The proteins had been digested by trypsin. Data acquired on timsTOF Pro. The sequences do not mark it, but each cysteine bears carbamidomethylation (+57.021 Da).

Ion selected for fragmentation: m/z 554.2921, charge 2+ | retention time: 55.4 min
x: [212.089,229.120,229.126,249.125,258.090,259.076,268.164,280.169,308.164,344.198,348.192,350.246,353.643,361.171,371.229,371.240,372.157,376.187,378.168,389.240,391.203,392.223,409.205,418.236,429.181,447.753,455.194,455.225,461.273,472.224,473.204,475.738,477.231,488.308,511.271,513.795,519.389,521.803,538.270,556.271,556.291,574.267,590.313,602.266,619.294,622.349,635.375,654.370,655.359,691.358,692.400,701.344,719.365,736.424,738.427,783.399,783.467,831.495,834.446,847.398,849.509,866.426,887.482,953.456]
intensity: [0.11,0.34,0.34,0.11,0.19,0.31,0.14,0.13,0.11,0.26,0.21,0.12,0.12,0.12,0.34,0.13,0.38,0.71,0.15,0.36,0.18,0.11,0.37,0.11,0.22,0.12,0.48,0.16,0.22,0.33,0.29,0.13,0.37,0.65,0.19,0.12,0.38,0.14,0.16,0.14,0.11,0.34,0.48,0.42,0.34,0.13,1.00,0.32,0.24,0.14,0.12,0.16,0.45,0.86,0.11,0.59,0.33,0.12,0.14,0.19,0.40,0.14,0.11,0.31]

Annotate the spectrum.
y3 +EIK: 389.240
y4 +V: 488.308
y5 +F: 635.375
y6 +T: 736.424
y7 +L: 849.509
b2 +(pyro)-QM(ox): 259.076
b3 +L: 372.157
b4 +T: 473.204
y3-H2O: 371.229
y7-H2O: 831.495
b4-CH4SO: 409.205
b4-H2O: 455.194
b5-H2O: 602.266
TFV internal: 348.192
FVE internal: 376.187
LTFV internal: 461.273
TFVE internal: 477.231

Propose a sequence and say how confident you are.
(pyro)-QM(ox)LTFVEIK
Match confidence: almost certain
Next best: none

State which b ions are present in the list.
b2, b3 and b4.